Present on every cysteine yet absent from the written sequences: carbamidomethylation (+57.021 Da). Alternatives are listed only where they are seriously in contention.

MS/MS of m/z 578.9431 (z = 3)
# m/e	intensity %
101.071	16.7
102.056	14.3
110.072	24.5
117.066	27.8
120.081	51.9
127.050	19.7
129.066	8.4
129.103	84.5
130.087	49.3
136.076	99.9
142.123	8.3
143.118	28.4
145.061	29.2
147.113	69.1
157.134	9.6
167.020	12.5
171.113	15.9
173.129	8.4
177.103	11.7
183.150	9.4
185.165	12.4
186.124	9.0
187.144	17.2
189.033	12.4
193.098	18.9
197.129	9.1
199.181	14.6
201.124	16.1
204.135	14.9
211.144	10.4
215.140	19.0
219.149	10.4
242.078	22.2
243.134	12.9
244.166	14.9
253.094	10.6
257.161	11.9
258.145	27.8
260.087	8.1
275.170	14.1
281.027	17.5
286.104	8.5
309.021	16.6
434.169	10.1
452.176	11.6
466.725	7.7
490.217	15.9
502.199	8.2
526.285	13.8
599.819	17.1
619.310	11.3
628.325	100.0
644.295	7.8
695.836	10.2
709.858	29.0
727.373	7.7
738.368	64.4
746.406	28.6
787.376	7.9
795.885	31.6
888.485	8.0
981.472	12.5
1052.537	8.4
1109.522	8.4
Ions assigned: 147.113 y1, 275.170 y2, 619.310 y6, 888.485 y8, 526.285 y9 2+, 599.819 y10 2+, 628.325 y11 2+, 709.858 y12 2+, 738.368 y13 2+, 795.885 y14 2+, 145.061 b2, 260.087 b3, 129.103 y1-H2O, 130.087 y1-NH3, 257.161 y2-H2O, 258.145 y2-NH3, 787.376 y14-NH3 2+, 127.050 b2-H2O, 242.078 b3-H2O, 117.066 a2, 129.066 internal AG, 101.071 imm Q, 102.056 imm E, 120.081 imm F, 136.076 imm Y
Candidate sequences:
#1 GSN[+0.9840]GYGFYLRAGSEQK	0.99
Mass error: +3.8 ppm | Matched intensity: 62% | Bonds covered: 10 of 15 | Neutral mass: 1733.807 Da

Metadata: Organism: Homo sapiens. Sample details: method: Q Exactive, LC-MS/MS. Digested with trypsin. The technique used to fragment the peptides was HCD.